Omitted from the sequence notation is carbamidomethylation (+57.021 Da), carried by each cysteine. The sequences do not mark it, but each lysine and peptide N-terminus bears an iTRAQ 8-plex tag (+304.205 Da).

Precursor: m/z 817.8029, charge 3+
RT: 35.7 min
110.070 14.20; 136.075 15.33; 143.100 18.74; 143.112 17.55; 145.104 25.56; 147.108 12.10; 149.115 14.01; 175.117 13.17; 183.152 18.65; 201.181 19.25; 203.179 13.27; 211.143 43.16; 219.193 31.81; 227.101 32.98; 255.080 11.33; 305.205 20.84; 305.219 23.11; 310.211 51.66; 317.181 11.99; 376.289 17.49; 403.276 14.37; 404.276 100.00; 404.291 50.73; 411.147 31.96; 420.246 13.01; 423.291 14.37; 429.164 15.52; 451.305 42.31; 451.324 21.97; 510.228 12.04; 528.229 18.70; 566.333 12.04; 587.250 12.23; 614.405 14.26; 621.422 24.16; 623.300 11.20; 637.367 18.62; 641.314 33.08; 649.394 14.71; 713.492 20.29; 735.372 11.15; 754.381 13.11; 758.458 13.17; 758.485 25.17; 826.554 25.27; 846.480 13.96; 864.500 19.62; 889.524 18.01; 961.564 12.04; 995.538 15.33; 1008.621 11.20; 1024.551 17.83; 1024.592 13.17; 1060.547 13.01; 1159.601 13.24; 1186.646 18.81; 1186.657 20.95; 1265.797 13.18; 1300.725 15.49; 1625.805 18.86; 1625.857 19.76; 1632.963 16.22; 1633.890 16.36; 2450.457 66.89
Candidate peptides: {"VPLVIPEVNPEAMHGIK": 0.99}
Modifications: only the fixed ones | Theoretical neutral mass: 2450.4181 Da | Residues whose order the peaks leave open: P2-V4, P6-N9, P10-A12, G15-I16
Identified fragments: 404.276 (b1); 310.211 (int. PLV); 826.554 (b5); 758.485 (y4); 621.422 (y3); 451.324 (y1); 1186.657 (y8); 713.492 (b4); 1625.857 (y12); 889.524 (y5); 376.289 (a1); 649.394 (int. PLVIPE); 110.070 (imm. H); 1265.797 (b9); 1024.592 (y16++)

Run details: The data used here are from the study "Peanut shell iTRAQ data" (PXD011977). organism=Arachis hypogaea. Sample conditions: run type: fraction series; material: shell; extract: high-pH reversed-phase peptide fraction; itraq channels: mixed treatment conditions. Enzymatic digestion was performed using trypsin. Acquisition was done on TripleTOF 5600.